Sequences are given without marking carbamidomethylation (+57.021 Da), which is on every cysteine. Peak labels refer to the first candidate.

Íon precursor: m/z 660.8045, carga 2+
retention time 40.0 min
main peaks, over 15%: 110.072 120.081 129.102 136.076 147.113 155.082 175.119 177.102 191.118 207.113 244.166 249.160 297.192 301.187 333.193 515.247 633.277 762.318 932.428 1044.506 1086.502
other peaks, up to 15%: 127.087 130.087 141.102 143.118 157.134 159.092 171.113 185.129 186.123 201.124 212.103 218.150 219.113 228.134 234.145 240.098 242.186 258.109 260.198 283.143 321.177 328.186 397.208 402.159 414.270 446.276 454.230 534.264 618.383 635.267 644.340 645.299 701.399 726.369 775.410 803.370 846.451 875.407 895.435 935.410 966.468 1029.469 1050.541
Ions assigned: immonium Y = 136.076, y1 = 175.119, a2 = 207.113, int. GPG = 212.103, y9++ = 515.247, y5 = 633.277, y6 = 762.318, y7 = 875.407, y8 = 932.428, y9 = 1029.469, y10 = 1086.502
Candidate sequences:
- AYGPGLEPSNCR: 0.99
Calculated monoisotopic mass: 1319.5928 Da
Error: +1.2 ppm
Bonds covered: 7 of 11
Species: Tenebrio molitor
Measured neutral mass: 1319.594 Da
Residues the ladder does not order: A1-Y2, P8-C11
Likely also present: AFEQAIQHYSK, charge 2, m/z 661.33; its peaks: y1 = 147.113, b2 = 219.113, y2 = 234.145, y3 = 397.208, y4 = 534.264, y6 = 775.410, y7 = 846.451

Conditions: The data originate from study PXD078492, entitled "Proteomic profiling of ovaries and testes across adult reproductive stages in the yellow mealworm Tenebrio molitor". Species: Tenebrio molitor. Recorded for this sample: material: ovary; time: 1 days post-eclosion. The peptides result from digestion with trypsin. Tandem mass spectra were obtained on Q Exactive HF by means of HCD fragmentation.